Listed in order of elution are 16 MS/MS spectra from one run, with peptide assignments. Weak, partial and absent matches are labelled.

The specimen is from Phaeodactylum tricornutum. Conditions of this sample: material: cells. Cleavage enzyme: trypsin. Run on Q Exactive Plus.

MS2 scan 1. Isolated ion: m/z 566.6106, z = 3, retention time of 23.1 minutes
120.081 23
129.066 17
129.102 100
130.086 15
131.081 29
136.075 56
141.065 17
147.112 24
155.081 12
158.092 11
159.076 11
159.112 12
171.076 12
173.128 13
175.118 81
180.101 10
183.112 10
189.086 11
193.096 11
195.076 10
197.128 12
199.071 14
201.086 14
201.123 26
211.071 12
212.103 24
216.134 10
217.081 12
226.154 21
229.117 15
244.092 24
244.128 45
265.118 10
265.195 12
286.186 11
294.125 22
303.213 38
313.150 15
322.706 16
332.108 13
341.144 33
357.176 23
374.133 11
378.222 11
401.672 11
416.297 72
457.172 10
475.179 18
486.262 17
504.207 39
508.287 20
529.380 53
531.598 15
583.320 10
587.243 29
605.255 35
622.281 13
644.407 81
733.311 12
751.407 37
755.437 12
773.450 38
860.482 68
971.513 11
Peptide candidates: unidentified

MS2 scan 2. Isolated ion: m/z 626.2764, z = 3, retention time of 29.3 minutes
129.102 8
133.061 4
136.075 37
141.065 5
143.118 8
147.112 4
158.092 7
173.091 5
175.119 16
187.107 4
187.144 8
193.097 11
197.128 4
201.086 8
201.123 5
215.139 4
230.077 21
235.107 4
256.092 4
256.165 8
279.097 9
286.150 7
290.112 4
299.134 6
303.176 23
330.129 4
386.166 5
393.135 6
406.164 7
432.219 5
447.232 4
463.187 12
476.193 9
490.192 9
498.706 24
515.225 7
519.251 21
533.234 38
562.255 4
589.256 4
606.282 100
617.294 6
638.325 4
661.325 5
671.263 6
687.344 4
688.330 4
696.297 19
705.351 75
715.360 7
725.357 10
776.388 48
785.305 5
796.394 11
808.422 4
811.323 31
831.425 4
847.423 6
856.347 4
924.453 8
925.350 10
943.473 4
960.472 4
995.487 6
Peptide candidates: no peptide assigned

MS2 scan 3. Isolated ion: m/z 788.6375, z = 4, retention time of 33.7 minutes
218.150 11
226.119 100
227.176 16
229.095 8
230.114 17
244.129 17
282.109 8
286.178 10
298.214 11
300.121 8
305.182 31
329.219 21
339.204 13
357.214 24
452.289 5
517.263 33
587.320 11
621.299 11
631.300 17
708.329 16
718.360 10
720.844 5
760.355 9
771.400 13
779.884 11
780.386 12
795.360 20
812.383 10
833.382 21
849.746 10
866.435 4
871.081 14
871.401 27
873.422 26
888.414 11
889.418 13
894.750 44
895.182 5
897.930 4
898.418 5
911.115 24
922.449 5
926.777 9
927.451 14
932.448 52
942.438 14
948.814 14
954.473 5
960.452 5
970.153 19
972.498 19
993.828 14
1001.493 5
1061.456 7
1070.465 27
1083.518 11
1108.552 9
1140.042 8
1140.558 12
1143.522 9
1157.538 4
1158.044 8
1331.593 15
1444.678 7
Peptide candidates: {"ATALLALGRPHAAERDC(cam)EM(ox)ALQENPDSAK": "strong, 90%"}
Mods: carbamidomethylation on C17 and oxidation on M19
Theoretical neutral mass: 3150.5186 Da
Precursor error: +0.7 ppm
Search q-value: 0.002
Peak assignments:
226.119 b3-H2O
932.448 y25 3+
894.750 y24 3+
517.263 y5
305.182 y3
357.214 b4
329.219 a4
833.382 y22 3+
970.153 y26 3+
244.129 b3
631.300 y6
227.176 internal-LL
1331.593 y12-NH3
993.828 y27 3+
871.081 y23 3+
339.204 b4-H2O
888.414 y8
298.214 internal-ALL
218.150 y2
286.178 internal-TAL
760.355 y7
282.109 internal-PDS-H2O
300.121 internal-PDS
452.289 b5-H2O
1001.493 y9

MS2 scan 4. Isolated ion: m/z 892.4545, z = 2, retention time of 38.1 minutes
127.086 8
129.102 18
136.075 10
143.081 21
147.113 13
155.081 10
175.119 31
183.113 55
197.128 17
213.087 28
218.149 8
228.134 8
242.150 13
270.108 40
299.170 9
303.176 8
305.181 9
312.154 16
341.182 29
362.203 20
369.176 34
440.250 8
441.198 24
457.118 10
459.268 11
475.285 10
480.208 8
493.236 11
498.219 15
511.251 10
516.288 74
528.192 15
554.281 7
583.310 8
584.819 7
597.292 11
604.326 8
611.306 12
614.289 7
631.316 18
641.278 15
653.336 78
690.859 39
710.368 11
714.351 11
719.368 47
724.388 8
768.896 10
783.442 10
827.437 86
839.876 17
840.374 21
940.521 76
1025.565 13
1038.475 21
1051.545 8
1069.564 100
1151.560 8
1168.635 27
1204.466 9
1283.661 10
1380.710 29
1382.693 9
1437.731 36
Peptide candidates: not identified

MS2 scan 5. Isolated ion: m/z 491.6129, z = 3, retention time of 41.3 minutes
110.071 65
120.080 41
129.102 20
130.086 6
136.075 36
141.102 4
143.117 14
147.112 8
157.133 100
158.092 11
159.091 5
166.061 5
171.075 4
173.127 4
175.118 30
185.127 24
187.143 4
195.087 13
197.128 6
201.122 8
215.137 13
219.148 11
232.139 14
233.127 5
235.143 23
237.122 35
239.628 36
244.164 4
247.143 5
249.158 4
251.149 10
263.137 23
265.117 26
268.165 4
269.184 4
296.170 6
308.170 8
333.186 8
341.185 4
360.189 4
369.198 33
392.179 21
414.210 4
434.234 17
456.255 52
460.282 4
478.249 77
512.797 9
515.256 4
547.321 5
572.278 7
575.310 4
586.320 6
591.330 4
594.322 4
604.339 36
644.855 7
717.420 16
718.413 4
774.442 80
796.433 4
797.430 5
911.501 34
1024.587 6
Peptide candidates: none found

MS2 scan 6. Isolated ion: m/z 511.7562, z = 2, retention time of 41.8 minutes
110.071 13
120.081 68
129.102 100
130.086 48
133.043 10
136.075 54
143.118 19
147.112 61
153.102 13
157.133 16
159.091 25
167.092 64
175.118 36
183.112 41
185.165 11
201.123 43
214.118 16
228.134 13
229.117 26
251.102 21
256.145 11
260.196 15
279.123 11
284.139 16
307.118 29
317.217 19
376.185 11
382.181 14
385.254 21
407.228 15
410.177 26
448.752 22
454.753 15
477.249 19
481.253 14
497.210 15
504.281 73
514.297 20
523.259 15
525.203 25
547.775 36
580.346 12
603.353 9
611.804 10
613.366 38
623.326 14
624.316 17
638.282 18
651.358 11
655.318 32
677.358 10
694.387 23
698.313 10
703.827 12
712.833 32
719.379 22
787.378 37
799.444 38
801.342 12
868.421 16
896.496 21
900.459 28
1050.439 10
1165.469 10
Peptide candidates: no confident match

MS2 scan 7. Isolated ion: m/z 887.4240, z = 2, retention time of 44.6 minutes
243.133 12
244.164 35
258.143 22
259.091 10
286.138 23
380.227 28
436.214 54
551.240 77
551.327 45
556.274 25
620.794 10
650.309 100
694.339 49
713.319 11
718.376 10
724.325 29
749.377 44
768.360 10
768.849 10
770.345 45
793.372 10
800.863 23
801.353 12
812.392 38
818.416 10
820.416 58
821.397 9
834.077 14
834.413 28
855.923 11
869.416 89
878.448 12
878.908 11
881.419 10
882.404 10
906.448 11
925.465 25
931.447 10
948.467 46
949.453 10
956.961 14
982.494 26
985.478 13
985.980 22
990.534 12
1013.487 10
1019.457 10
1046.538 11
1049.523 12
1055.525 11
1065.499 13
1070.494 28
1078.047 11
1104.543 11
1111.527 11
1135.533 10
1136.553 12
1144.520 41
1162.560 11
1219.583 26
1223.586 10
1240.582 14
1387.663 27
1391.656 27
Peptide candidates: unassigned

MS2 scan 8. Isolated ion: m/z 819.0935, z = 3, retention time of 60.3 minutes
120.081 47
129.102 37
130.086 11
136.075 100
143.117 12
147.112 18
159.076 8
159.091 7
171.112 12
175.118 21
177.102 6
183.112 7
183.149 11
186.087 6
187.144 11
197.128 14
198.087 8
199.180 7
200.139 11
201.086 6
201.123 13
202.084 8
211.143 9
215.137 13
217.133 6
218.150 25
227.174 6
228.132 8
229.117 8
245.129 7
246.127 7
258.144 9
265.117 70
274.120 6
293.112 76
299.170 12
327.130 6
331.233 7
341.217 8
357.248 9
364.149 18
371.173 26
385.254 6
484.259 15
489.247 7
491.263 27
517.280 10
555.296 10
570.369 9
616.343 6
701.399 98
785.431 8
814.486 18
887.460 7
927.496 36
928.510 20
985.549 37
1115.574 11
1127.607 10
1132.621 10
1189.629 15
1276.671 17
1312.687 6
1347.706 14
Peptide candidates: no peptide assigned

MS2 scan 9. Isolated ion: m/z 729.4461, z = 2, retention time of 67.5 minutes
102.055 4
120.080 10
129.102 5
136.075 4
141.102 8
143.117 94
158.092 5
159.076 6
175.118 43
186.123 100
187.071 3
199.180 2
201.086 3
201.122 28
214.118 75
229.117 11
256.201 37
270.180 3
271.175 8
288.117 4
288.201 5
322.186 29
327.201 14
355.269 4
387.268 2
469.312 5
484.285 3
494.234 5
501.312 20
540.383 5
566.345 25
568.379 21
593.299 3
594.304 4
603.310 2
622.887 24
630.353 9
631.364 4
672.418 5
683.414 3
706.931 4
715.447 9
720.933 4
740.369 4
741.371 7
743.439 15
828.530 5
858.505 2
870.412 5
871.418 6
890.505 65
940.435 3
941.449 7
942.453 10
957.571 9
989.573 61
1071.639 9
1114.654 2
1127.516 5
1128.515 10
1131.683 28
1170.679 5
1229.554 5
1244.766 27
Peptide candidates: no reliable match

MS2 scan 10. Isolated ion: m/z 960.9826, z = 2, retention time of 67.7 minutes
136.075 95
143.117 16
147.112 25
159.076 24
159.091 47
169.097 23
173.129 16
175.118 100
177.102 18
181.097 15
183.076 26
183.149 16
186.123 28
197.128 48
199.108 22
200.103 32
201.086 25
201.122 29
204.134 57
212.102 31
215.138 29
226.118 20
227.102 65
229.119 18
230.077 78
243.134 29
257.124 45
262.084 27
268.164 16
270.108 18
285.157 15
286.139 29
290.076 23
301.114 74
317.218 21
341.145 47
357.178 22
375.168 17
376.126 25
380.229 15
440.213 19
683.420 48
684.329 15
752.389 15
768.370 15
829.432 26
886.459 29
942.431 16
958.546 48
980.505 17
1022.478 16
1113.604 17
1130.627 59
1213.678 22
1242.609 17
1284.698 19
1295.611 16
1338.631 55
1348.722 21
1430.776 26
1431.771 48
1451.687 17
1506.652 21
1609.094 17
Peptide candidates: {"ASLGDESMTATALQDILGK": "strong, 85%"}
Mods: none
Theoretical neutral mass: 1919.9510 Da
Precursor error: -0.2 ppm
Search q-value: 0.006
Peak assignments:
1130.627 y11
204.134 y2
958.546 y9
186.123 y2-H2O
147.112 y1
159.076 b2
1348.722 y13
317.218 y3
1113.604 y11-NH3

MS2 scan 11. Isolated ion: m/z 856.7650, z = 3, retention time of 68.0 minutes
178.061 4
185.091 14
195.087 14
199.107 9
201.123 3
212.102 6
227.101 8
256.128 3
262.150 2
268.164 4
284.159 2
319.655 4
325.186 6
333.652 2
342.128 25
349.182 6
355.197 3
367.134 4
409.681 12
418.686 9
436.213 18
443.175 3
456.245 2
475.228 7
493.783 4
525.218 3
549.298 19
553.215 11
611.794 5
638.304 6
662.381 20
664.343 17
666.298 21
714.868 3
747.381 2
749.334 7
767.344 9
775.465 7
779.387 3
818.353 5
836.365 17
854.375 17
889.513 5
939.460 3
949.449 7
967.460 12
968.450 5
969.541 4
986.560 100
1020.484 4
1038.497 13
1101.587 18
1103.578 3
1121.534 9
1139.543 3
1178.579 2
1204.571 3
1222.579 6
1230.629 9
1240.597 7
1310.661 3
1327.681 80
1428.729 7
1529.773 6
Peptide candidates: unassigned

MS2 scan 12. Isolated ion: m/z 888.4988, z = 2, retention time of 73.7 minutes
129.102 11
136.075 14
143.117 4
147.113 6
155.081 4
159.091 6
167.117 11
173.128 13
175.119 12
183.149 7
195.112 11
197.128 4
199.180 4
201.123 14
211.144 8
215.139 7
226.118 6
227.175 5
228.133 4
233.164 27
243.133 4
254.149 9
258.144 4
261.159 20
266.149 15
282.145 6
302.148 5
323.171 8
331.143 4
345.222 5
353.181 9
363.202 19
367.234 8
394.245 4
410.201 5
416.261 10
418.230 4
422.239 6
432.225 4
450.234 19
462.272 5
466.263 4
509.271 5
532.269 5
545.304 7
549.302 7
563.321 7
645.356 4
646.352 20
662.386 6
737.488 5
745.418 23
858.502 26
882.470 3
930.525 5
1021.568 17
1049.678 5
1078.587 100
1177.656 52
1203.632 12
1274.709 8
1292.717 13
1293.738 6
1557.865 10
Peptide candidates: none found

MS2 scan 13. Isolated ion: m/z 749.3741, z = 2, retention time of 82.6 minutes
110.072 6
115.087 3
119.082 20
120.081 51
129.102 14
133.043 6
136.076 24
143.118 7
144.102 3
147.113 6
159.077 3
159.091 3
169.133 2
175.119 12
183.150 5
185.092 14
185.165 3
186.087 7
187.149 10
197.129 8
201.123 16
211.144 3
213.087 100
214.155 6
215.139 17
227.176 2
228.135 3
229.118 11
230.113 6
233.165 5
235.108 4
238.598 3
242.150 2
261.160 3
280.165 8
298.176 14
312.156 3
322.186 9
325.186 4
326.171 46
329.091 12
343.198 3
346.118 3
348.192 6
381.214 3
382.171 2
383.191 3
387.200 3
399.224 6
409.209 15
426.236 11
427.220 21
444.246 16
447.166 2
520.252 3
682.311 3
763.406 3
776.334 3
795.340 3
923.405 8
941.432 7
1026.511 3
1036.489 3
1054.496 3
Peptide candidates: none found

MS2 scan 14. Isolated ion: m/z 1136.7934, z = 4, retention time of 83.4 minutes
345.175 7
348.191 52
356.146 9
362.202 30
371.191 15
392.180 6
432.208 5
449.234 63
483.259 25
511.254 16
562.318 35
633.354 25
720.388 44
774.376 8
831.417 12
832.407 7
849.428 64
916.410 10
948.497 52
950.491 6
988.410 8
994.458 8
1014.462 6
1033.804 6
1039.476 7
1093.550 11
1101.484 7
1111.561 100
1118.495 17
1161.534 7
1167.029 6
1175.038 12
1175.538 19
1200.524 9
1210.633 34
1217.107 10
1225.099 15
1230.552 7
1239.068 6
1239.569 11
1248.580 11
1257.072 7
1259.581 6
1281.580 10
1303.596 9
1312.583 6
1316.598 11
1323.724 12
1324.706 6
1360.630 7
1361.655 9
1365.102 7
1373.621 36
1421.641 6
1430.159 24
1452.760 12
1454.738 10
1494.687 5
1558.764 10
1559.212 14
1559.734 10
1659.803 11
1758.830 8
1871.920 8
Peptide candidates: none found

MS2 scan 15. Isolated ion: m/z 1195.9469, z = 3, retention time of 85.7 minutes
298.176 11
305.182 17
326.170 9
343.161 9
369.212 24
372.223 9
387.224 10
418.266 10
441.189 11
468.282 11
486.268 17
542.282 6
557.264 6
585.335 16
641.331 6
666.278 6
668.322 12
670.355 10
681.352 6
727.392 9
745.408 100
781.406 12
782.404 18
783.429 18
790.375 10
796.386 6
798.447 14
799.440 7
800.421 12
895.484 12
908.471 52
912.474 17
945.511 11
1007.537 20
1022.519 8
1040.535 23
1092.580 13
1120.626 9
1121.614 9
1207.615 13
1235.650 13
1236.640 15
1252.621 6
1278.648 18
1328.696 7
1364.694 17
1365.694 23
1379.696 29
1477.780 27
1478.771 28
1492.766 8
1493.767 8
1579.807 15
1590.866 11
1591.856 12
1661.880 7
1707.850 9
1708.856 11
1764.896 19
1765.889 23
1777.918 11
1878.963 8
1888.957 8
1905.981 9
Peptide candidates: no peptide assigned

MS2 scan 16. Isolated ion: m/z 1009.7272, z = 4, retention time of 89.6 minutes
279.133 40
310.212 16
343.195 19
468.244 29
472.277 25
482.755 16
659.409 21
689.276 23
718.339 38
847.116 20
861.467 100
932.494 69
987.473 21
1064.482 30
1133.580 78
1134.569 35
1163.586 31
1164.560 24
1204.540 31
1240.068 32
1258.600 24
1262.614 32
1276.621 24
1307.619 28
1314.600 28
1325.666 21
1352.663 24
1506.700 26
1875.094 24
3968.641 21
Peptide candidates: unknown